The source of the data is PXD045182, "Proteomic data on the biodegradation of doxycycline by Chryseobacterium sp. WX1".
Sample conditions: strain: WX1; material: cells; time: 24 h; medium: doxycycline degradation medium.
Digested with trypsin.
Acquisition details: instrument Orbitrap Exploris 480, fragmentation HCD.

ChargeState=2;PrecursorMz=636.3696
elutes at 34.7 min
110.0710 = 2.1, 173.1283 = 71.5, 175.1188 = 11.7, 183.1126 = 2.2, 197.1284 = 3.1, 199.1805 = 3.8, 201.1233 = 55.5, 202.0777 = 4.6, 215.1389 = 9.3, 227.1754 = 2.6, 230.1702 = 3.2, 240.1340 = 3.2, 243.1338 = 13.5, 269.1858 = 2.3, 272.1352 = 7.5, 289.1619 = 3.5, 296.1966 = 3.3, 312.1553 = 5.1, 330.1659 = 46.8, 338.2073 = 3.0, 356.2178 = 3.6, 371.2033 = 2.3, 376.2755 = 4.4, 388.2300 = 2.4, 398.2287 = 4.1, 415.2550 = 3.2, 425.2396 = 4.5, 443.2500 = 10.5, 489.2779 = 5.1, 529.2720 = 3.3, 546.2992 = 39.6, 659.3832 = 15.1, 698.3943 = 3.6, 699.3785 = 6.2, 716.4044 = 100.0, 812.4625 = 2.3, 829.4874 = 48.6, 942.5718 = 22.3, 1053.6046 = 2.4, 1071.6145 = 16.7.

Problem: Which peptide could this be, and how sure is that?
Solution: SLELLGIGTVNR, firm

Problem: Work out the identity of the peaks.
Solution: a2 (173.1283); y1 (175.1188); b2-18 (183.1126); internal-LL-28 (199.1805); b2 (201.1233); internal-LE-28 (215.1389); internal-LL (227.1754); internal-LE (243.1338); y2-17 (272.1352); y2 (289.1619); b3-18 (312.1553); b3 (330.1659); internal-LEL-18 (338.2073); internal-LEL (356.2178); y3-17 (371.2033); y3 (388.2300); a4 (415.2550); b4-18 (425.2396); b4 (443.2500); y4 (489.2779); y5-17 (529.2720); y5 (546.2992); y6 (659.3832); y7-18 (698.3943); y7-17 (699.3785); y7 (716.4044); y8-17 (812.4625); y8 (829.4874); y9 (942.5718); y10-18 (1053.6046); y10 (1071.6145)

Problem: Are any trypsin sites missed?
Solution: No missed cleavages.